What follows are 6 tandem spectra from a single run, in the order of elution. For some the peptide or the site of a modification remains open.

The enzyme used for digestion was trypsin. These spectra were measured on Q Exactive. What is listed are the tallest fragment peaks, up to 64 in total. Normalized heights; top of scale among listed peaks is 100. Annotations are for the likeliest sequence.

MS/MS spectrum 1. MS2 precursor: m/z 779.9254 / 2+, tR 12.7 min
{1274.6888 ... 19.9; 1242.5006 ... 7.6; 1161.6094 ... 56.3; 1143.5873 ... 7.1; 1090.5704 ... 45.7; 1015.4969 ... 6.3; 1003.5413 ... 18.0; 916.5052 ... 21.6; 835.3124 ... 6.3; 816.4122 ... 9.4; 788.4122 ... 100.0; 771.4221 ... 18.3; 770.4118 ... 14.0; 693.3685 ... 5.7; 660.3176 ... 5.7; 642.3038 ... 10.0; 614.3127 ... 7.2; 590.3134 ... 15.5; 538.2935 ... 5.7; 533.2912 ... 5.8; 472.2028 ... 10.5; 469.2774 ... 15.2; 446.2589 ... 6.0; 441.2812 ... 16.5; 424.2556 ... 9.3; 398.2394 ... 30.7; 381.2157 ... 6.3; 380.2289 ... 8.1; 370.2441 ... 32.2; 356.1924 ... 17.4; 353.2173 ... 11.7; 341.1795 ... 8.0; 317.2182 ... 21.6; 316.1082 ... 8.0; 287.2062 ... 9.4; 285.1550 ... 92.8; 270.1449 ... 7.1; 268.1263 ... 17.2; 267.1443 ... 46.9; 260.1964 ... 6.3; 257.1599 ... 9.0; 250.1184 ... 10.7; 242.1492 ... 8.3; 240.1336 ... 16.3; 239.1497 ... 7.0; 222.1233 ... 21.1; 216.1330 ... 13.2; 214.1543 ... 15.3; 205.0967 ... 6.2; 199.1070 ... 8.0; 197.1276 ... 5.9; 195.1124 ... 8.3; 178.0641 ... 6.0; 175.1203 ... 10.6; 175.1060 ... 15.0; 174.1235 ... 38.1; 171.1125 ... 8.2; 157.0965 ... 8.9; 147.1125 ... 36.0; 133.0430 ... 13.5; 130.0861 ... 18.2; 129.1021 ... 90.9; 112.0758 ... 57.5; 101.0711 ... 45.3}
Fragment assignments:
* 101.0711 = Q immonium
* 129.1021 = a1
* 130.0861 = y1-NH3
* 147.1125 = y1
* 157.0965 = b1
* 171.1125 = internal GL
* 199.1070 = internal PT
* 214.1543 = internal QI-CO
* 216.1330 = internal SK
* 242.1492 = internal QI
* 257.1599 = a2
* 260.1964 = y2
* 267.1443 = b2-H2O
* 268.1263 = b2-NH3
* 285.1550 = b2
* 317.2182 = y3
* 370.2441 = a3
* 380.2289 = b3-H2O
* 381.2157 = b3-NH3
* 398.2394 = b3
* 441.2812 = a4
* 446.2589 = y4
* 469.2774 = b4
* 472.2028 = internal PTGSE
* 533.2912 = y5
* 538.2935 = b5-H2O
* 590.3134 = y6
* 693.3685 = y14-NH3^2
* 788.4122 = y8
* 916.5052 = y9
* 1003.5413 = y10
* 1090.5704 = y11
* 1143.5873 = y12-H2O
* 1161.6094 = y12
* 1274.6888 = y13
Sequence: [Formyl]-KQIASSKPTGSEGLK
Certainty: 0.80
Other candidates: K[Formyl]QIASSKPTGSEGLK 0.05; another sequence or form 0.15
Positional isomers that this scan does not fully resolve.

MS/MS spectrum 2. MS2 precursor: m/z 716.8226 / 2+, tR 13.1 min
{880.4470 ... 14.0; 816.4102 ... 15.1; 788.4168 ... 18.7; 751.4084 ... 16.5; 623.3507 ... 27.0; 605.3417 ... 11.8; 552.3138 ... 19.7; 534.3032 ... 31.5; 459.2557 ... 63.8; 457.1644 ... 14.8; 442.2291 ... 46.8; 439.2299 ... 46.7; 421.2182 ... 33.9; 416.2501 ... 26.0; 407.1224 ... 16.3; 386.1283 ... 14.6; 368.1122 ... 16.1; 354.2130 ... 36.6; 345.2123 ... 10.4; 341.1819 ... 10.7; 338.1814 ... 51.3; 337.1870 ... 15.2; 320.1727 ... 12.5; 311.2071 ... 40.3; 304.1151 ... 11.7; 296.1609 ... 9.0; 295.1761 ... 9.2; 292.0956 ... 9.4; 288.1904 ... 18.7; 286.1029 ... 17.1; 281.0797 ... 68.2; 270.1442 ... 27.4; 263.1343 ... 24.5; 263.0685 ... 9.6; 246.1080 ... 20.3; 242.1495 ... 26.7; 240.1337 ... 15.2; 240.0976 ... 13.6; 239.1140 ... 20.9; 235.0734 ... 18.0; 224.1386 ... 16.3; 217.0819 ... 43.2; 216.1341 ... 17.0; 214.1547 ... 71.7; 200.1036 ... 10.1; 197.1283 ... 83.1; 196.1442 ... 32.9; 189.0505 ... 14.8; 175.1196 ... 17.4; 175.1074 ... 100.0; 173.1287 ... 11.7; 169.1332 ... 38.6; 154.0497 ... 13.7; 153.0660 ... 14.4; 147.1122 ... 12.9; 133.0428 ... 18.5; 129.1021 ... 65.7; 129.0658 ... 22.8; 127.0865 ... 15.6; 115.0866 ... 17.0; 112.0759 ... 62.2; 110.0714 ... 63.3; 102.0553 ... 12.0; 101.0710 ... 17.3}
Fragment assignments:
* 101.0710 = Q immonium
* 102.0553 = E immonium
* 110.0714 = H immonium
* 173.1287 = a2
* 217.0819 = y2-CH4SO
* 263.0685 = y2-H2O
* 281.0797 = y2
* 292.0956 = internal GSM[Oxidation]
* 304.1151 = y3-CH4SO
* 320.1727 = b3-H2O
* 338.1814 = b3
* 368.1122 = y3
* 407.1224 = y4-H2O
* 421.2182 = b4-H2O
* 439.2299 = b4
* 442.2291 = internal IAQE
* 534.3032 = b5-H2O
* 552.3138 = b5
* 605.3417 = b6-H2O
* 623.3507 = b6
* 751.4084 = b7
* 880.4470 = b8
Sequence: SLHTIAQEQGSM[Oxidation]D
Certainty: 0.99
Other candidates: n/a
Mods: oxidation on M12
Explained intensity: 34%

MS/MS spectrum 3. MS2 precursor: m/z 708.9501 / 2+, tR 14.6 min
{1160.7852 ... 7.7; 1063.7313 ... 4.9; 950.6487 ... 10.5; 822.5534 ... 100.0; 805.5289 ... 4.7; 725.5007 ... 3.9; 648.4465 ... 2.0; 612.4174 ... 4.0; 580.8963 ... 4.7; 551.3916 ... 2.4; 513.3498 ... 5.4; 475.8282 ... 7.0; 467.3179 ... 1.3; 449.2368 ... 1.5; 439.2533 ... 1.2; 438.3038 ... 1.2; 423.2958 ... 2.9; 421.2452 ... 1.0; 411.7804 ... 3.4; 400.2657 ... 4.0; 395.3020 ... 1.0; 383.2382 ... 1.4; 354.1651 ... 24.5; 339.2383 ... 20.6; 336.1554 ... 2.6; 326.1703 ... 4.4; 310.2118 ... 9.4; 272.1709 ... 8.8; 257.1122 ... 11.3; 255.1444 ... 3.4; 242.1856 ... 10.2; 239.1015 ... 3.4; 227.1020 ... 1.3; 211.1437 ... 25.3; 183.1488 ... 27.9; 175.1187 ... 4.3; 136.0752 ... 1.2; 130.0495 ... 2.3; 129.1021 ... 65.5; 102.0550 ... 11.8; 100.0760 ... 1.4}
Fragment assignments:
* 100.0760 = a1
* 102.0550 = E immonium
* 175.1187 = y1
* 183.1488 = internal PL-CO
* 211.1437 = internal PL
* 227.1020 = internal EP
* 239.1015 = b2-H2O
* 242.1856 = internal LK
* 255.1444 = y2-NH3
* 257.1122 = b2
* 272.1709 = y2
* 310.2118 = internal PLV
* 326.1703 = a3
* 336.1554 = b3-H2O
* 339.2383 = internal PLK
* 354.1651 = b3
* 383.2382 = y3-NH3
* 400.2657 = y3
* 411.7804 = y7^2
* 423.2958 = internal PLVI
* 438.3038 = internal KPLV
* 449.2368 = b4-H2O
* 467.3179 = y8-NH3^2
* 475.8282 = y8^2
* 513.3498 = y4
* 551.3916 = internal PLVIK
* 580.8963 = y10^2
* 612.4174 = y5
* 648.4465 = internal PLKPLV
* 725.5007 = y6
* 805.5289 = y7-NH3
* 822.5534 = y7
* 950.6487 = y8
* 1063.7313 = y9
* 1160.7852 = y10
Sequence: [Formyl]-VEPLKPLVIKPR
Certainty: 0.85
Other candidates: another sequence or form 0.15
Mods: formylation on the N-terminus
Explained intensity: 83%

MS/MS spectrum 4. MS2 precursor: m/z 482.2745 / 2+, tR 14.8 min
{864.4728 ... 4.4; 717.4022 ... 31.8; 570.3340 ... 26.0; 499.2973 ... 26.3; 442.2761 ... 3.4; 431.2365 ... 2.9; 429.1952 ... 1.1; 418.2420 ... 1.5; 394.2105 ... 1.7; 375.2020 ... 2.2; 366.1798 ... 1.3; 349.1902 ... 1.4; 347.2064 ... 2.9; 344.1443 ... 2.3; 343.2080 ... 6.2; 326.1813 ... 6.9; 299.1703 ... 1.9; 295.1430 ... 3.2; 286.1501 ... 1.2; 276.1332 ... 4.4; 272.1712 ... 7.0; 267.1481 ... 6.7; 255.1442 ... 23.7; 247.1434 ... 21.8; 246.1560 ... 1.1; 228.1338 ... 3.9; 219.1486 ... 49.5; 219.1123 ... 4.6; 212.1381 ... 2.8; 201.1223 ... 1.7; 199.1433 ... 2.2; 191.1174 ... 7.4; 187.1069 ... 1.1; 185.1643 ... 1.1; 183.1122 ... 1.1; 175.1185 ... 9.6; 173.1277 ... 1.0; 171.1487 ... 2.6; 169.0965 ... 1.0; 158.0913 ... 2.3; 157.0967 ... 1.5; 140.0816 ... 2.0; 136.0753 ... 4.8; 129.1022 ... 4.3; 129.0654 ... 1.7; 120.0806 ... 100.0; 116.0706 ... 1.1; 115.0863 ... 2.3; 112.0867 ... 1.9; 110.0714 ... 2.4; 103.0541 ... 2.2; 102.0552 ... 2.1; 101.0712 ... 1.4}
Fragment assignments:
* 101.0712 = internal AG-CO
* 112.0867 = R-NH3 immonium
* 120.0806 = F immonium
* 129.0654 = internal AG
* 129.1022 = internal GV-CO
* 157.0967 = internal GV
* 158.0913 = y1-NH3
* 169.0965 = internal AP
* 175.1185 = y1
* 191.1174 = internal FA-CO
* 219.1123 = internal FA
* 219.1486 = a2
* 228.1338 = internal AGV
* 247.1434 = b2
* 255.1442 = y2-NH3
* 267.1481 = internal FF-CO
* 272.1712 = y2
* 276.1332 = internal FAG
* 295.1430 = internal FF
* 299.1703 = internal AGVA
* 326.1813 = y3-NH3
* 343.2080 = y3
* 366.1798 = internal FFA
* 375.2020 = internal FAGV
* 394.2105 = b3
* 442.2761 = y4
* 499.2973 = y5
* 570.3340 = y6
* 717.4022 = y7
* 864.4728 = y8
Sequence: VFFAGVAPR
Certainty: 0.99
Other candidates: n/a
Mods: none
Explained intensity: 89%

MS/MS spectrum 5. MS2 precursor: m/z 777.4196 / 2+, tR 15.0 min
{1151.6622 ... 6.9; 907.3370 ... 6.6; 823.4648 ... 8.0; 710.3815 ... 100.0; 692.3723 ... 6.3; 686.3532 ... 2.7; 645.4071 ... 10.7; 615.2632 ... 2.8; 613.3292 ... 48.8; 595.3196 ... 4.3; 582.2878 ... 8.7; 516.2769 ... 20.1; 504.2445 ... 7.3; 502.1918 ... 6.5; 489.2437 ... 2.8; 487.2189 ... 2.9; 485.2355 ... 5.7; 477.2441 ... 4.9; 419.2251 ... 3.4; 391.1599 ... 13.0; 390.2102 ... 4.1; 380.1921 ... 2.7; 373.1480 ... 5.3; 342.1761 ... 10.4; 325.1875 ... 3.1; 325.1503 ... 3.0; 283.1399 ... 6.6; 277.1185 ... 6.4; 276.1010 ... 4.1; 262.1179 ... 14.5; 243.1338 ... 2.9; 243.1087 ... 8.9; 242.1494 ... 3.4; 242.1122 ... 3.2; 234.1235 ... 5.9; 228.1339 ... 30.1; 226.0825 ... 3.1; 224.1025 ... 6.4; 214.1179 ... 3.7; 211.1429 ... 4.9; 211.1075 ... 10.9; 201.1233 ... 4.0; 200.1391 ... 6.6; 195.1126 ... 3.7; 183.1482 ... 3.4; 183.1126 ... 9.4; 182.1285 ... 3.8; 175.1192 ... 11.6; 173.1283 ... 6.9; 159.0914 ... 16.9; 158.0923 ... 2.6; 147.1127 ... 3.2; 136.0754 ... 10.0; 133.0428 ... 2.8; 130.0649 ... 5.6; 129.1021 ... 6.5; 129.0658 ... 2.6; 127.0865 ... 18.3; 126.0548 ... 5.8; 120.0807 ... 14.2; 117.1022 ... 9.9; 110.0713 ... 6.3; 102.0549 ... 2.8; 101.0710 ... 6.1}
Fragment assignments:
* 101.0710 = Q immonium
* 102.0549 = E immonium
* 120.0807 = F immonium
* 129.1021 = y1-H2O
* 147.1127 = y1
* 183.1482 = internal LP-CO
* 195.1126 = internal PP
* 200.1391 = a2
* 211.1075 = b2-NH3
* 211.1429 = internal LP
* 228.1339 = b2
* 234.1235 = internal NF-CO
* 243.1087 = internal QN
* 243.1338 = internal EL
* 262.1179 = internal NF
* 277.1185 = internal FE
* 283.1399 = internal PGQ
* 325.1503 = b3-NH3
* 342.1761 = b3
* 373.1480 = internal NFE-H2O
* 380.1921 = internal PPGQ
* 391.1599 = internal NFE
* 419.2251 = y4
* 477.2441 = internal PPPGQ
* 489.2437 = b4
* 504.2445 = internal NFEL
* 516.2769 = y5
* 595.3196 = y6-H2O
* 613.3292 = y6
* 692.3723 = y7-H2O
* 710.3815 = y7
* 823.4648 = y8
Sequence: VQNFELLPPPGQSK
Certainty: 0.99
Other candidates: n/a
Mods: none
Explained intensity: 65%

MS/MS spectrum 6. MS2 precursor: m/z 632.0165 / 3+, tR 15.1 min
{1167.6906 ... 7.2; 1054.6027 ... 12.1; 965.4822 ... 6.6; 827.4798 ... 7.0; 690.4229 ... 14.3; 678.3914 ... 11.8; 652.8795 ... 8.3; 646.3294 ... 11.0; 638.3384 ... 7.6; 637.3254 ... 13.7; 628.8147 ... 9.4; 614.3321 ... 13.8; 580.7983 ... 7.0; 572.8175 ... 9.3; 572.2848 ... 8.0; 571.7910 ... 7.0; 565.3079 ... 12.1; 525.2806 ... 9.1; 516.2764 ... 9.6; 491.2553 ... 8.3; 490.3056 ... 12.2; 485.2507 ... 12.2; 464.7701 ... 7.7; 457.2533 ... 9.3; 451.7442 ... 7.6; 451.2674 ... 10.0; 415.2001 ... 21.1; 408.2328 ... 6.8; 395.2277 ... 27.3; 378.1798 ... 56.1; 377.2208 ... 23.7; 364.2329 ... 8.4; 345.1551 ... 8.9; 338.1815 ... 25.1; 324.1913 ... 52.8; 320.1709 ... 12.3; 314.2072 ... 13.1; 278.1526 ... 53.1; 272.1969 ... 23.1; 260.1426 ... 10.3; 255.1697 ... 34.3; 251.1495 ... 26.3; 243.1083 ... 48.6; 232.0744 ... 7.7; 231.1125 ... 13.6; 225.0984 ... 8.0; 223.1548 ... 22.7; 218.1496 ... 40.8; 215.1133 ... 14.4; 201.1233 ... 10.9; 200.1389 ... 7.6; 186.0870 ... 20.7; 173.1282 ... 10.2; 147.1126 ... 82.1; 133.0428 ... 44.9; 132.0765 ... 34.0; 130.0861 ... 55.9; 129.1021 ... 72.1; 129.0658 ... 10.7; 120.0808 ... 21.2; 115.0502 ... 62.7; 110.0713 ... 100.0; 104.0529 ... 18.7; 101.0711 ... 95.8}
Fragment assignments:
* 101.0711 = Q immonium
* 104.0529 = M immonium
* 110.0713 = H immonium
* 115.0502 = b2
* 120.0808 = F immonium
* 129.1021 = y1-H2O
* 130.0861 = y1-NH3
* 147.1126 = y1
* 173.1282 = internal SL-CO
* 186.0870 = internal GQ
* 201.1233 = internal SL
* 215.1133 = a3
* 223.1548 = internal LH-CO
* 225.0984 = b3-H2O
* 243.1083 = b3
* 251.1495 = internal LH
* 260.1426 = y2-H2O
* 278.1526 = y2
* 314.2072 = internal SII
* 320.1709 = internal SLH-H2O
* 338.1815 = internal SLH
* 364.2329 = internal LHI
* 377.2208 = y3
* 451.2674 = internal SLHI
* 485.2507 = internal FSLH
* 490.3056 = y4
* 525.2806 = b10-H2O^2
* 572.2848 = b6-H2O
* 637.3254 = b12-H2O^2
* 646.3294 = b12^2
* 652.8795 = y11^2
* 690.4229 = y6
* 827.4798 = y7
* 1054.6027 = y9
* 1167.6906 = y10
Sequence: GGQFSLHILNHSIIVMK
Certainty: 0.99
Other candidates: n/a
Mods: none
Explained intensity: 65%